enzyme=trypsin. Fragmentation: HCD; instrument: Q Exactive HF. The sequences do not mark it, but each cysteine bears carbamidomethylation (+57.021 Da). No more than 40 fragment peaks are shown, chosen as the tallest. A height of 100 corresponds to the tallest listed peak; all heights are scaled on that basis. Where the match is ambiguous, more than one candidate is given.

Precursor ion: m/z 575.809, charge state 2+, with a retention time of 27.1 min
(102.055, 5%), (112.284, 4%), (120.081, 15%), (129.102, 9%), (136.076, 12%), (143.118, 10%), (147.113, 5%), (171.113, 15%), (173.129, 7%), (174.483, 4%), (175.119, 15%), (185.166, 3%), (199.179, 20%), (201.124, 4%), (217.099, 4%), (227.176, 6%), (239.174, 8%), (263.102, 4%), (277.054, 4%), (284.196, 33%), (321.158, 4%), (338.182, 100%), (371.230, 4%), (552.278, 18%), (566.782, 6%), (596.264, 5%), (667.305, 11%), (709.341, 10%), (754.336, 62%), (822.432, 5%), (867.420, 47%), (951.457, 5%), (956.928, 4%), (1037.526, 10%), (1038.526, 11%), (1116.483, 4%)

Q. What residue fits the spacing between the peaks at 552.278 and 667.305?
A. The difference is 115.027, which corresponds to aspartate (D), residue mass 115.027.

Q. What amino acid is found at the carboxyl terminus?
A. Residue: arginine (R).

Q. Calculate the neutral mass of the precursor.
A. 1149.603 Da [(m/z − 1.00728) × 2].

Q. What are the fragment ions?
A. 175.12 y1+ +R; 338.18 y2+ +Y; 552.28 y4+ +VD; 667.31 y5+ +D; 754.34 y6+ +S; 867.42 y7+ +I; 1037.53 y9+ +GI; 171.11 b2+ +LG; 284.20 b3+ +I; 321.16 y2-NH3+; 143.12 a2+; 173.13 IS-CO internal; 199.18 II-CO internal; 201.12 IS internal; 227.18 II internal; 371.23 GIIS internal; 136.08 Y immonium; 1038.53 y9+ isotope

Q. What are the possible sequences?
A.
- LGIISDVDYR (99%)

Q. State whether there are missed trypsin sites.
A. None.

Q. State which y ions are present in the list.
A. y1, y2, y4, y5, y6, y7 and y9.

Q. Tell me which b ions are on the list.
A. b2 and b3.

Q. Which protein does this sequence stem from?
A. Ribosomal protein S4 (H312_00789, A0A059F428), residues 80 to 89.